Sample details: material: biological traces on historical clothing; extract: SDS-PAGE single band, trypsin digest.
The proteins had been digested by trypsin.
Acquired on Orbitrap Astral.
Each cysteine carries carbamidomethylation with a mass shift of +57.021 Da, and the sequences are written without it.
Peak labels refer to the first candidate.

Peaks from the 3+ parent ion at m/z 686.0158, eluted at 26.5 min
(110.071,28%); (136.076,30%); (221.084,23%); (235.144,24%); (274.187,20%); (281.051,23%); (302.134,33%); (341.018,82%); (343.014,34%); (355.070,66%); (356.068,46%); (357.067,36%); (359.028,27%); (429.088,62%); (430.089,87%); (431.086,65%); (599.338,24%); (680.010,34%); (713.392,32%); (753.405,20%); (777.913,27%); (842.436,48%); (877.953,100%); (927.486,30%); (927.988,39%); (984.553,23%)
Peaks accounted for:
| m/z | ion |
|---|---|
| 274.187 | y2 +VR |
| 599.338 | y10²⁺ |
| 713.392 | y12²⁺ +LD |
| 777.913 | y13²⁺ +E |
| 842.436 | y14²⁺ +E |
| 877.953 | y15²⁺ +A |
| 927.486 | y16²⁺ +V |
| 302.134 | b3 +SDV |
| 680.010 | precursor-H2O³⁺ |
| 110.071 | H immonium |
| 927.988 | y16²⁺ isotope |
Best candidate: SDVAEELDRLSTHVTEVR
Conf.: 90%
Formula: C85H142N26O33
Monoisotopic mass: 2055.0233 Da
Mass error: +1.1 ppm
Share of listed intensity explained: 39%
Bond coverage: 7 of 17
Precursor neutral mass: 2055.026 Da
Residues whose order the peaks leave open: S1-D2, L7-D8, R9-E16, V17-R18